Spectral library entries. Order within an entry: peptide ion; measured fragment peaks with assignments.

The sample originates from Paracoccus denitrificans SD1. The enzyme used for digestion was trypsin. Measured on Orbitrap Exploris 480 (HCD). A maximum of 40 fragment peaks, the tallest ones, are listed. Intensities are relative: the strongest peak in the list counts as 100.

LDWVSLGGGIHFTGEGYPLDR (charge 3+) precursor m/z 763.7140
159.092 (100)[W immonium]  175.119 (26)[y1]  183.113 (5)
187.086 (6)  201.124 (12)[a2]  229.118 (13)[b2]
241.133 (5)  258.160 (22)[int(WV-CO)]  274.119 (5)[int(DW-CO)]
286.157 (7)[int(WV)]  302.113 (9)[int(DW)]  369.107 (7)
397.189 (5)[b3-H2O]  415.197 (27)[b3]  422.211 (6)
486.271 (5)[int(WVSL)]  500.283 (21)[y4]  612.386 (7)
622.330 (7)  646.306 (22)[y11^2+]  720.367 (14)[y6]
759.869 (7)[y14^2+]  769.399 (6)  788.381 (36)[y15^2+]
841.403 (7)  844.921 (19)[y16^2+]  870.443 (5)
879.443 (9)  879.932 (6)[y17-NH3^2+]  888.439 (84)[y17^2+]
906.427 (18)[y8]  907.442 (7)  937.972 (29)[y18^2+]
1007.478 (30)[y9]  1031.019 (9)[y19^2+]  1088.528 (6)[y20^2+]
1154.548 (35)[y10]  1156.564 (7)  1291.607 (22)[y11]
1575.751 (5)[y15]
Assignment confidence: 0.99